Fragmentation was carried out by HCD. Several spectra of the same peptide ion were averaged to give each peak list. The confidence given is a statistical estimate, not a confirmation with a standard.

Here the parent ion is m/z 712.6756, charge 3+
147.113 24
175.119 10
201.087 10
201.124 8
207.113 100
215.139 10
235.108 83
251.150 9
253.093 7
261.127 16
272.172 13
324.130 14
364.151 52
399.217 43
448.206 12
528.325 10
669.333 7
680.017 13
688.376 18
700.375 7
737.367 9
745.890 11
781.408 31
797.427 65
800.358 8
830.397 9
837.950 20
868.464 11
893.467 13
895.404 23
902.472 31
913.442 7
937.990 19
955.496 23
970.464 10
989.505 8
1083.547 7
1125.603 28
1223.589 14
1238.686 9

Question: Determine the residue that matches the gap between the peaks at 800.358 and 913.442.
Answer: Here the gap is 113.084, a match for leucine or isoleucine (L/I) with its residue mass of 113.084.

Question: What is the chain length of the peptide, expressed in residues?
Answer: A total of 20 residues.

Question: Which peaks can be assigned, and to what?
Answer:
147.113 y_1
895.404 y_8
448.206 y_8²⁺
1223.589 y_12
737.367 y_14²⁺
830.397 y_16²⁺
235.108 b_2
364.151 b_3
800.358 b_7
913.442 b_8
970.464 b_9
1083.547 b_10
201.124 y_2-NH3
528.325 y_5-H3PO4
700.375 y_7-H3PO4
797.427 y_8-H3PO4
399.217 y_8-H3PO4²⁺
868.464 y_9-H3PO4
955.496 y_10-H3PO4
1125.603 y_12-H3PO4
1238.686 y_13-H3PO4
688.376 y_14-H3PO4²⁺
745.890 y_15-H3PO4²⁺
781.408 y_16-H3PO4²⁺
837.950 y_17-H3PO4²⁺
902.472 y_18-H3PO4²⁺
937.990 y_19-H3PO4²⁺
207.113 a_2
680.017 prec-H3PO4³⁺
201.087 internal AE
251.150 internal HL
253.093 internal DH
324.130 internal ADH

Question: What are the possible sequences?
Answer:
- YAEIADHLGLSAPGDRT[Phospho]AAK (confidence 99%)

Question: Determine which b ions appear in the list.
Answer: b2, b3, b7, b8, b9 and b10.